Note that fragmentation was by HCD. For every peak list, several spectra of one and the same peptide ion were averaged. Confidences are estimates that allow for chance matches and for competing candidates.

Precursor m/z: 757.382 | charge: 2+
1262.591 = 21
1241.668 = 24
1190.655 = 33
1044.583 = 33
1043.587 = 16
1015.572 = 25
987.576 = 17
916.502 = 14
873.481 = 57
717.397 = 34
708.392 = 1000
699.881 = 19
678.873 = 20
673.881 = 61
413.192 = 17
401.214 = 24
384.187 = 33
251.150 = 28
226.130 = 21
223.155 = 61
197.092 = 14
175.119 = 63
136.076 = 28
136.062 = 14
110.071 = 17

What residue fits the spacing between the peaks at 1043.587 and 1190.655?
The separation is 147.068, consistent with phenylalanine (F) at residue mass 147.068.

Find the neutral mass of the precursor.
In daltons, 1512.749, from (m/z − 1.00728) × 2.

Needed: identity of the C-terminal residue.
R, that is, arginine.

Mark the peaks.
175.119 → y1 +R
401.214 → y3 +PE
873.481 → y7
1043.587 → y9 +GL
1190.655 → y10 +F
673.881 → y11++ +R
384.187 → y3-NH3
226.130 → b2-H3PO4
916.502 → b8-H3PO4
1015.572 → b9-H3PO4
1241.668 → b11-H3PO4
708.392 → parent-H3PO4++
136.076 → imm Y

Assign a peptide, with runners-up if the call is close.
S[Phospho]RFGLPIYVPER, probability 99%

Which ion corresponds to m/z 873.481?
m/z 873.481, ion y7, the last 7 residues (PIYVPER), charge 1+.

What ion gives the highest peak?
Peak at m/z 708.392, assigned parent-H3PO4++: the whole peptide after loss of phosphoric acid.

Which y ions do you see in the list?
y1, y3, y7, y9, y10 and y11.

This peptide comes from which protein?
T-protein (tyrA, P07023), residues 38 to 49.